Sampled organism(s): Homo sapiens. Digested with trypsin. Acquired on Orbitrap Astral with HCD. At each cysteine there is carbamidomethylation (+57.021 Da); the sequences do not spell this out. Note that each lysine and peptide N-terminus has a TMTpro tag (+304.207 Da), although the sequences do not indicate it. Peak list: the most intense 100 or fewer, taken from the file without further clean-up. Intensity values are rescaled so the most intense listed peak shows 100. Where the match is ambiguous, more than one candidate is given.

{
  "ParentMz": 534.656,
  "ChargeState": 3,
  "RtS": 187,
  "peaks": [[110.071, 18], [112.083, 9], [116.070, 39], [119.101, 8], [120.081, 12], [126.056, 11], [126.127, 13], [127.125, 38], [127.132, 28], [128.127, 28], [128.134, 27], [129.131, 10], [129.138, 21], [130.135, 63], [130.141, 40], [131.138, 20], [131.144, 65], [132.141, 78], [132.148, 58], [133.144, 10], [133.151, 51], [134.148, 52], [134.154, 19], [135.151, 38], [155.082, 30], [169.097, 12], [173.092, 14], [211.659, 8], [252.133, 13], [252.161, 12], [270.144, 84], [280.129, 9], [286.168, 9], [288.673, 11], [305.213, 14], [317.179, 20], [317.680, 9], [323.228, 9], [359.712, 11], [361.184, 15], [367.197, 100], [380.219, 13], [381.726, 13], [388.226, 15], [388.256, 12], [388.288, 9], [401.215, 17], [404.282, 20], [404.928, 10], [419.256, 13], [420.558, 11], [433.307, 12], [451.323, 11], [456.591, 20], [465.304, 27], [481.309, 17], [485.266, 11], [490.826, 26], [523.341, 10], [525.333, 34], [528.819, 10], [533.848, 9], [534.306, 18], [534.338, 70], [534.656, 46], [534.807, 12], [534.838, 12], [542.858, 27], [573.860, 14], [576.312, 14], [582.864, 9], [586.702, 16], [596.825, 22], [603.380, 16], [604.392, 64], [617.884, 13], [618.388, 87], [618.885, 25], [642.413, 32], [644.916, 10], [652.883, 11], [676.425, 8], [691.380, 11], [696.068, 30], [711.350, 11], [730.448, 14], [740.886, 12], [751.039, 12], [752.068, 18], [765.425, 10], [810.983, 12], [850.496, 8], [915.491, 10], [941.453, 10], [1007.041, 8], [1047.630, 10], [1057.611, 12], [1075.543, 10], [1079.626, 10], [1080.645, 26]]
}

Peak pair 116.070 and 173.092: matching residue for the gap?
The spacing of 57.022 matches glycine (G), whose residue mass is 57.021.

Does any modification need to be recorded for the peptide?
The answer is no.

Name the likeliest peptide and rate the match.
KGVSSPAPPGP
Confidence: high, 99%

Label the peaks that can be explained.
y1 (116.07) | tag reporter (126.13) | tag reporter (127.13) | tag reporter (127.13) | tag reporter (128.13) | tag reporter (128.13) | tag reporter (129.13) | tag reporter (129.14) | tag reporter (130.14) | tag reporter (130.14) | tag reporter (131.14) | tag reporter (131.14) | tag reporter (132.14) | tag reporter (132.15) | tag reporter (133.14) | tag reporter (133.15) | tag reporter (134.15) | tag reporter (134.15) | tag reporter (135.15) | y2-18 (155.08) | y2 (173.09) | y3-18 (252.13) | y3 (270.14) | intact tag (305.21) | y4 (367.20) | b4^2+ (490.83) | b5-18^2+ (525.33) | p^3+ (534.66) | b6-18^2+ (573.86) | b6^2+ (582.86) | b7^2+ (618.39) | b7^2+ isotope (618.89)

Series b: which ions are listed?
b4, b6 and b7.

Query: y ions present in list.
y1, y2, y3 and y4.

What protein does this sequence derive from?
Microtubule-associated serine/threonine-protein kinase 1 (MAST1, Q9Y2H9), residues 1560 to 1570.

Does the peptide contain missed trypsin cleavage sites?
Cleavage was missed after K1, for a total of 1.